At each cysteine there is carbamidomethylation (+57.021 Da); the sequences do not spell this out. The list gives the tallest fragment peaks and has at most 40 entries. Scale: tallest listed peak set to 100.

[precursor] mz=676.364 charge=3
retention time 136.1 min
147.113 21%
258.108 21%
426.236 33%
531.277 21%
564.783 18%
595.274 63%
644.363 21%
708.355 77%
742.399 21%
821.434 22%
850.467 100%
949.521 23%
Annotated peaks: 147.113 y1 +K, 595.274 y5, 708.355 y6 +I, 821.434 y7 +L, 426.236 b4, 850.467 b8, 949.521 b9 +V, 531.277 y5-CH4SO, 644.363 y6-CH4SO, 258.108 internal QE
Suggested sequence: KPAEPVIDVQELISDM(+15.99)VK
How sure: 90%
Mods: oxidation on M16 | Elemental formula: C89H151N21O30S | Monoisotopic mass: 2026.0656 Da | Matched intensity: 91% | Backbone bonds with an ion: 7 of 17 | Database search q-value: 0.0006 | From protein: Exported protein 1 (PBANKA_0926700, A0A509AQ14) | Position in protein: 38-55 | Species: Plasmodium berghei

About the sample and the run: The enzyme used for digestion was trypsin. The measurements were made on Q Exactive Plus.